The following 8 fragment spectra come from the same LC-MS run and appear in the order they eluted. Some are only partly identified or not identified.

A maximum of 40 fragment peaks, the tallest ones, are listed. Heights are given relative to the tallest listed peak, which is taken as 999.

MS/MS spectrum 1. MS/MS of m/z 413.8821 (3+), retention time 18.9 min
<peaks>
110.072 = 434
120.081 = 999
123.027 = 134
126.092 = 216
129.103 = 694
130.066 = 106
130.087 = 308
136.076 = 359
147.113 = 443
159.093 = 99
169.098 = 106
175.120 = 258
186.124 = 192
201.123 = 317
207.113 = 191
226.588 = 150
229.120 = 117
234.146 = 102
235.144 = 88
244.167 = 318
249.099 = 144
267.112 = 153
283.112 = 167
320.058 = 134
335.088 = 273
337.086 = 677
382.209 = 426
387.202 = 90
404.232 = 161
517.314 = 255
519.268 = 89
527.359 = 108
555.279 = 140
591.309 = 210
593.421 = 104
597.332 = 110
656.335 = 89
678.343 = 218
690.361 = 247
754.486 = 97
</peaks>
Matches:
#1 INVEQHC(+57.02)LAR (leaning, 75%)
#2 FTEEEVKMVK (doubtful, 5%)
Assignments (first sequence):
<peaks>
110.072 = 434 "immonium H"
120.081 = 999 "?"
123.027 = 134 "?"
126.092 = 216 "?"
129.103 = 694 "?"
130.066 = 106 "?"
130.087 = 308 "?"
136.076 = 359 "?"
147.113 = 443 "?"
159.093 = 99 "?"
169.098 = 106 "?"
175.120 = 258 "y1"
186.124 = 192 "?"
201.123 = 317 "?"
207.113 = 191 "?"
226.588 = 150 "?"
229.120 = 117 "?"
234.146 = 102 "?"
235.144 = 88 "?"
244.167 = 318 "?"
249.099 = 144 "?"
267.112 = 153 "?"
283.112 = 167 "?"
320.058 = 134 "?"
335.088 = 273 "?"
337.086 = 677 "?"
382.209 = 426 "?"
387.202 = 90 "?"
404.232 = 161 "?"
517.314 = 255 "?"
519.268 = 89 "y4"
527.359 = 108 "?"
555.279 = 140 "?"
591.309 = 210 "?"
593.421 = 104 "?"
597.332 = 110 "?"
656.335 = 89 "y5"
678.343 = 218 "?"
690.361 = 247 "?"
754.486 = 97 "?"
</peaks>

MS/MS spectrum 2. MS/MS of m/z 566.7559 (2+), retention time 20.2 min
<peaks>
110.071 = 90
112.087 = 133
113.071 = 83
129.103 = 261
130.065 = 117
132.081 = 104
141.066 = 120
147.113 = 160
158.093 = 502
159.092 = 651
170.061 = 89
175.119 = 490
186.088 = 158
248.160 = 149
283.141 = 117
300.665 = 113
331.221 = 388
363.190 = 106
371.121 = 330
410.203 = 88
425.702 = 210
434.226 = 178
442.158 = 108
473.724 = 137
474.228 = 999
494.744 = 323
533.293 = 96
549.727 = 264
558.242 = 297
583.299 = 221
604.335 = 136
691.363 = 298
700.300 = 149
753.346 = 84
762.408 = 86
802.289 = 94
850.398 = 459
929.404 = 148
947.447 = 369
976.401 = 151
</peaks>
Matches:
#1 (-17.03)-QGSDASAVATDK (fairly confident, 90%)
Formula: C45H73N13O21
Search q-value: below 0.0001
Assignments:
<peaks>
110.071 = 90 "?"
112.087 = 133 "?"
113.071 = 83 "?"
129.103 = 261 "y1-H2O"
130.065 = 117 "?"
132.081 = 104 "?"
141.066 = 120 "a2"
147.113 = 160 "y1"
158.093 = 502 "?"
159.092 = 651 "?"
170.061 = 89 "?"
175.119 = 490 "?"
186.088 = 158 "?"
248.160 = 149 "?"
283.141 = 117 "?"
300.665 = 113 "?"
331.221 = 388 "?"
363.190 = 106 "y3"
371.121 = 330 "b4"
410.203 = 88 "?"
425.702 = 210 "?"
434.226 = 178 "y4"
442.158 = 108 "b5"
473.724 = 137 "y10-H2O++"
474.228 = 999 "y10-NH3++"
494.744 = 323 "?"
533.293 = 96 "y5"
549.727 = 264 "?"
558.242 = 297 "prec-NH3++"
583.299 = 221 "?"
604.335 = 136 "y6"
691.363 = 298 "y7"
700.300 = 149 "?"
753.346 = 84 "?"
762.408 = 86 "y8"
802.289 = 94 "?"
850.398 = 459 "?"
929.404 = 148 "?"
947.447 = 369 "y10-NH3"
976.401 = 151 "?"
</peaks>

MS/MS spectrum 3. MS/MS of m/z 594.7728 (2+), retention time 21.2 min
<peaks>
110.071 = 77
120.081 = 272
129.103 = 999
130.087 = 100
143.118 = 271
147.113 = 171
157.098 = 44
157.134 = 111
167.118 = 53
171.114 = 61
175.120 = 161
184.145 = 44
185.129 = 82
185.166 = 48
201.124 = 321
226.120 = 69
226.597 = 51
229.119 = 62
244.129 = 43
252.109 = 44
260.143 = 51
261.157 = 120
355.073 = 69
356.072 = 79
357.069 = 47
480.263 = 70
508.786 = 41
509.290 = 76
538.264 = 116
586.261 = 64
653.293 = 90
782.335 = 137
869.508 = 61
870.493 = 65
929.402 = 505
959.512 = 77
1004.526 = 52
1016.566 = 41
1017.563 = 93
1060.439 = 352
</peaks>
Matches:
#1 KMFEDAYER (confident, 99%)
Formula: C52H77N13O17S
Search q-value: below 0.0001
Assignments:
<peaks>
110.071 = 77 "?"
120.081 = 272 "immonium F"
129.103 = 999 "?"
130.087 = 100 "?"
143.118 = 271 "?"
147.113 = 171 "?"
157.098 = 44 "?"
157.134 = 111 "?"
167.118 = 53 "?"
171.114 = 61 "?"
175.120 = 161 "y1"
184.145 = 44 "?"
185.129 = 82 "?"
185.166 = 48 "?"
201.124 = 321 "?"
226.120 = 69 "?"
226.597 = 51 "?"
229.119 = 62 "?"
244.129 = 43 "?"
252.109 = 44 "?"
260.143 = 51 "b2"
261.157 = 120 "?"
355.073 = 69 "?"
356.072 = 79 "?"
357.069 = 47 "?"
480.263 = 70 "?"
508.786 = 41 "?"
509.290 = 76 "?"
538.264 = 116 "y4"
586.261 = 64 "prec-NH3++"
653.293 = 90 "y5"
782.335 = 137 "y6"
869.508 = 61 "?"
870.493 = 65 "?"
929.402 = 505 "y7"
959.512 = 77 "?"
1004.526 = 52 "?"
1016.566 = 41 "?"
1017.563 = 93 "?"
1060.439 = 352 "y8"
</peaks>

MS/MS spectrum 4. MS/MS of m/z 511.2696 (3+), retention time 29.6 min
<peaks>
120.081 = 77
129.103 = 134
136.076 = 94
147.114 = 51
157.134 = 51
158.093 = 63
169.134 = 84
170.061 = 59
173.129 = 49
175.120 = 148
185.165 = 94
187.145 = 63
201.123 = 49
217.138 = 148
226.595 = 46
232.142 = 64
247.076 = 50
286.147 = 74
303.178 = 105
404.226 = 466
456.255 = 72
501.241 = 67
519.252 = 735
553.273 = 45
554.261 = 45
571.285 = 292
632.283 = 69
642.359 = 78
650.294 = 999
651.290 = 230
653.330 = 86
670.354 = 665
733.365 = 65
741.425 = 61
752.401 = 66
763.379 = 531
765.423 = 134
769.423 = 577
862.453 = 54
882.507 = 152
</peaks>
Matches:
#1 KNNVDVVIMDTAGR (confident, 99%)
Formula: C63H110N20O22S
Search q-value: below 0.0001
Assignments:
<peaks>
120.081 = 77 "?"
129.103 = 134 "?"
136.076 = 94 "?"
147.114 = 51 "?"
157.134 = 51 "?"
158.093 = 63 "y1-NH3"
169.134 = 84 "?"
170.061 = 59 "?"
173.129 = 49 "?"
175.120 = 148 "y1"
185.165 = 94 "?"
187.145 = 63 "?"
201.123 = 49 "?"
217.138 = 148 "?"
226.595 = 46 "?"
232.142 = 64 "y2"
247.076 = 50 "internal MD"
286.147 = 74 "b5++"
303.178 = 105 "y3"
404.226 = 466 "y4"
456.255 = 72 "b4"
501.241 = 67 "y5-H2O"
519.252 = 735 "y5"
553.273 = 45 "b5-H2O"
554.261 = 45 "b5-NH3"
571.285 = 292 "b5"
632.283 = 69 "y6-H2O"
642.359 = 78 "a6"
650.294 = 999 "y6"
651.290 = 230 "?"
653.330 = 86 "b6-NH3"
670.354 = 665 "b6"
733.365 = 65 "?"
741.425 = 61 "a7"
752.401 = 66 "b7-NH3"
763.379 = 531 "y7"
765.423 = 134 "?"
769.423 = 577 "b7"
862.453 = 54 "y8"
882.507 = 152 "b8"
</peaks>

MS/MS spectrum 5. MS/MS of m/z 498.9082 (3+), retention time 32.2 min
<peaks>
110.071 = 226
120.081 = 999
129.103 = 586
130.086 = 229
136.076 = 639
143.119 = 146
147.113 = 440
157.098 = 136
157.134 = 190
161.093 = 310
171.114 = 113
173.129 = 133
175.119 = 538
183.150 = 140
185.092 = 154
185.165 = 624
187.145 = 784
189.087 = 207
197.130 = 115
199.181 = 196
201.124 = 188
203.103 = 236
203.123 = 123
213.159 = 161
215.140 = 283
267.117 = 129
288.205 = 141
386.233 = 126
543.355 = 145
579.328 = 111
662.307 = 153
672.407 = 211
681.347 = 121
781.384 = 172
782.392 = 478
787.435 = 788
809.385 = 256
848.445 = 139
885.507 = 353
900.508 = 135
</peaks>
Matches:
#1 TEEMGVAFHQFAK (tentative, 60%)
Assignments:
<peaks>
110.071 = 226 "immonium H"
120.081 = 999 "immonium F"
129.103 = 586 "y1-H2O"
130.086 = 229 "y1-NH3"
136.076 = 639 "?"
143.119 = 146 "?"
147.113 = 440 "y1"
157.098 = 136 "?"
157.134 = 190 "?"
161.093 = 310 "?"
171.114 = 113 "?"
173.129 = 133 "?"
175.119 = 538 "?"
183.150 = 140 "?"
185.092 = 154 "?"
185.165 = 624 "?"
187.145 = 784 "?"
189.087 = 207 "?"
197.130 = 115 "?"
199.181 = 196 "?"
201.124 = 188 "y2-NH3"
203.103 = 236 "a2"
203.123 = 123 "?"
213.159 = 161 "?"
215.140 = 283 "?"
267.117 = 129 "?"
288.205 = 141 "?"
386.233 = 126 "?"
543.355 = 145 "?"
579.328 = 111 "?"
662.307 = 153 "?"
672.407 = 211 "?"
681.347 = 121 "?"
781.384 = 172 "?"
782.392 = 478 "?"
787.435 = 788 "?"
809.385 = 256 "?"
848.445 = 139 "y7"
885.507 = 353 "?"
900.508 = 135 "?"
</peaks>

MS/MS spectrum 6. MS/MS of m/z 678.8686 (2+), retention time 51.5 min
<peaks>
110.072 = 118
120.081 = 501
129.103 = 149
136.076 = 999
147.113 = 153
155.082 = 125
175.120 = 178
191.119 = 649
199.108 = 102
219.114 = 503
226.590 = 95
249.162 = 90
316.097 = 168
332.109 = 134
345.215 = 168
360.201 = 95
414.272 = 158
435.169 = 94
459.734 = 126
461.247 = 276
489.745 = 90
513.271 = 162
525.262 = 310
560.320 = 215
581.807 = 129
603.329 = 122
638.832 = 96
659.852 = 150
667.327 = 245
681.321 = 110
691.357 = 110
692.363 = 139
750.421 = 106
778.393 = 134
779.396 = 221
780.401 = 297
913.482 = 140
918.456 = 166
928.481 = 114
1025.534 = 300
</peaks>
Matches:
#1 AFIPGYSYLPTK (fairly confident, 90%)
Formula: C67H97N13O17
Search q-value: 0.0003
Assignments:
<peaks>
110.072 = 118 "?"
120.081 = 501 "immonium F"
129.103 = 149 "y1-H2O"
136.076 = 999 "immonium Y"
147.113 = 153 "y1"
155.082 = 125 "internal PG"
175.120 = 178 "?"
191.119 = 649 "a2"
199.108 = 102 "internal PT"
219.114 = 503 "b2"
226.590 = 95 "?"
249.162 = 90 "?"
316.097 = 168 "?"
332.109 = 134 "?"
345.215 = 168 "y3"
360.201 = 95 "?"
414.272 = 158 "?"
435.169 = 94 "?"
459.734 = 126 "?"
461.247 = 276 "?"
489.745 = 90 "?"
513.271 = 162 "y9++"
525.262 = 310 "?"
560.320 = 215 "?"
581.807 = 129 "?"
603.329 = 122 "?"
638.832 = 96 "?"
659.852 = 150 "?"
667.327 = 245 "?"
681.321 = 110 "?"
691.357 = 110 "?"
692.363 = 139 "?"
750.421 = 106 "?"
778.393 = 134 "?"
779.396 = 221 "?"
780.401 = 297 "?"
913.482 = 140 "?"
918.456 = 166 "?"
928.481 = 114 "y8"
1025.534 = 300 "y9"
</peaks>
Probably mixed in: AFNPTQAEETYSMVTANR, 3+, precursor 677.32. Ions: y1 175.12, y3 360.20, y4 461.25, y5 560.32, y6 691.36, y7 778.39

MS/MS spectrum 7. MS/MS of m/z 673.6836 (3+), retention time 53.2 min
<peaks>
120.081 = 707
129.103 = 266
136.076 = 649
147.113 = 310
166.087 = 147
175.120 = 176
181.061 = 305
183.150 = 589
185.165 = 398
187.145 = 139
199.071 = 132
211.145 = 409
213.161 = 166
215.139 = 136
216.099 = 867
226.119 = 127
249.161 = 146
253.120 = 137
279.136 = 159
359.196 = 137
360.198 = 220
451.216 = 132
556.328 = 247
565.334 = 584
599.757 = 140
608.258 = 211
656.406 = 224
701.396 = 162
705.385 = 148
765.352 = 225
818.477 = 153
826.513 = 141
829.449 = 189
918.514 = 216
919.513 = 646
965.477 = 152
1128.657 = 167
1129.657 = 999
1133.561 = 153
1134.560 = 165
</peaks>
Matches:
#1 KMVEVEIPQSLFEEQGR (fairly confident, 90%)
Formula: C88H143N23O29S
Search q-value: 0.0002
Assignments:
<peaks>
120.081 = 707 "immonium F"
129.103 = 266 "?"
136.076 = 649 "?"
147.113 = 310 "?"
166.087 = 147 "?"
175.120 = 176 "y1"
181.061 = 305 "?"
183.150 = 589 "?"
185.165 = 398 "?"
187.145 = 139 "?"
199.071 = 132 "?"
211.145 = 409 "?"
213.161 = 166 "?"
215.139 = 136 "?"
216.099 = 867 "?"
226.119 = 127 "?"
249.161 = 146 "?"
253.120 = 137 "?"
279.136 = 159 "?"
359.196 = 137 "?"
360.198 = 220 "y3"
451.216 = 132 "?"
556.328 = 247 "?"
565.334 = 584 "?"
599.757 = 140 "?"
608.258 = 211 "?"
656.406 = 224 "?"
701.396 = 162 "?"
705.385 = 148 "?"
765.352 = 225 "y6"
818.477 = 153 "?"
826.513 = 141 "?"
829.449 = 189 "b7"
918.514 = 216 "?"
919.513 = 646 "?"
965.477 = 152 "y8"
1128.657 = 167 "?"
1129.657 = 999 "?"
1133.561 = 153 "?"
1134.560 = 165 "?"
</peaks>

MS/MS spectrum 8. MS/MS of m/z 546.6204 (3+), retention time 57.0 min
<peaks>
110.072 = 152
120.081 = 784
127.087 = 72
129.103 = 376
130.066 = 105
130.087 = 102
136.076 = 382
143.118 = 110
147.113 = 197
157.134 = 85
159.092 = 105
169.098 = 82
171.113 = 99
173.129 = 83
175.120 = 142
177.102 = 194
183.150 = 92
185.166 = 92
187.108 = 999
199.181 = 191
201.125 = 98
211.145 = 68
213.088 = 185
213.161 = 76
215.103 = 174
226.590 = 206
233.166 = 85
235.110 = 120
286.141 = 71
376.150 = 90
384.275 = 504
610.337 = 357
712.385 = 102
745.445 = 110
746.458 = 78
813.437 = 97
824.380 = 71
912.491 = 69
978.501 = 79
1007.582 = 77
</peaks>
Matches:
#1 DVGFPDYVLEEVKK (fairly confident, 90%)
Formula: C76H116N16O24
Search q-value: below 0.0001
Assignments:
<peaks>
110.072 = 152 "?"
120.081 = 784 "immonium F"
127.087 = 72 "?"
129.103 = 376 "y1-H2O"
130.066 = 105 "?"
130.087 = 102 "y1-NH3"
136.076 = 382 "immonium Y"
143.118 = 110 "?"
147.113 = 197 "y1"
157.134 = 85 "?"
159.092 = 105 "?"
169.098 = 82 "?"
171.113 = 99 "?"
173.129 = 83 "?"
175.120 = 142 "?"
177.102 = 194 "?"
183.150 = 92 "?"
185.166 = 92 "internal VL-CO"
187.108 = 999 "a2"
199.181 = 191 "?"
201.125 = 98 "?"
211.145 = 68 "?"
213.088 = 185 "internal PD"
213.161 = 76 "internal VL"
215.103 = 174 "b2"
226.590 = 206 "?"
233.166 = 85 "?"
235.110 = 120 "?"
286.141 = 71 "?"
376.150 = 90 "internal PDY"
384.275 = 504 "?"
610.337 = 357 "y10++"
712.385 = 102 "y12++"
745.445 = 110 "y6"
746.458 = 78 "?"
813.437 = 97 "?"
824.380 = 71 "?"
912.491 = 69 "?"
978.501 = 79 "?"
1007.582 = 77 "y8"
</peaks>

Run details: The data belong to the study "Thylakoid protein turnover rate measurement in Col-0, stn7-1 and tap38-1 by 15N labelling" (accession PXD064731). The sample derives from Arabidopsis thaliana. The sample: strain: Col-0; genotype: wild type; treatment: 15N metabolic labelling. The protease here was trypsin. Recorded with HCD fragmentation (instrument: Orbitrap Exploris 240).